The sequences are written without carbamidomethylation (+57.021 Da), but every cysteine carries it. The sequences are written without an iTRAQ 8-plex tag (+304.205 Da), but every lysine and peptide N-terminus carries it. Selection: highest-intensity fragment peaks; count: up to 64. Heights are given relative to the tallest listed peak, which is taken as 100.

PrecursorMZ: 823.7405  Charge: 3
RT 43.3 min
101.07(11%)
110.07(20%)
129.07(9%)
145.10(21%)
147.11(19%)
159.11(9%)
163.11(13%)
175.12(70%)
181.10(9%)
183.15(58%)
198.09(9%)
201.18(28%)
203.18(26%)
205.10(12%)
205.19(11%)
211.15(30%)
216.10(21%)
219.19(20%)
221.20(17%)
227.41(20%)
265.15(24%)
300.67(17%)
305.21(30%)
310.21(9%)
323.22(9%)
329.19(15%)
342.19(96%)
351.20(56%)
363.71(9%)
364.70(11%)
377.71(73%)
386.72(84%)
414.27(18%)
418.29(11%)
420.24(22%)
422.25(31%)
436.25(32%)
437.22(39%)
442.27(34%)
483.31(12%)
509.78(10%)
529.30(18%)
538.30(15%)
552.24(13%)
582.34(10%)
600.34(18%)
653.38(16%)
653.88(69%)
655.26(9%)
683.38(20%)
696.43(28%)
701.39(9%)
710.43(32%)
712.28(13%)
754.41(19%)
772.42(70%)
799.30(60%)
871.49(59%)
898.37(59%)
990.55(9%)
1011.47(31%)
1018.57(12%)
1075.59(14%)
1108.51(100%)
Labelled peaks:
101.07: int GA-CO
110.07: H immonium
129.07: int GA
175.12: y1
183.15: int PI-CO
198.09: int NT-H2O
205.10: int FG
211.15: int PI
216.10: int NT
265.15: b2^2+
300.67: b3^2+
305.21: cleaved tag
342.19: b4-H2O^2+
351.20: b4^2+
377.71: b5-H2O^2+
386.72: b5^2+
414.27: a1
436.25: b6^2+
437.22: y3
442.27: b1
509.78: b7^2+
529.30: b2
538.30: b8^2+
552.24: y4
582.34: b3-H2O
600.34: b3
683.38: b4-H2O
701.39: b4
712.28: y5
754.41: b5-H2O
772.42: b5
799.30: y6
871.49: b6
898.37: y7
1011.47: y8
1018.57: b7
1075.59: b8
1108.51: y9
Proposed peptide: HSATAVFGANTPIVSCDFDR (99%)
Modified residues: only the fixed ones | Elemental formula: C100[13C]7H165N30[15N]O34S | Calculated mass: 2468.2061 Da | Error: -2.6 ppm | Intensity explained: 73% | Bonds covered: 16 of 19 | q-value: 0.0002 | Species: Capra hircus | Residues the ladder does not order: A9-T11, F18-D19

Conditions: Biological source: Capra hircus. Sample details: strain: Anhui white goat; material: ovary; itraq mix: prepubertal and pubertal ovaries. The protein sample was treated with trypsin for digestion. MS instrument: Q Exactive HF.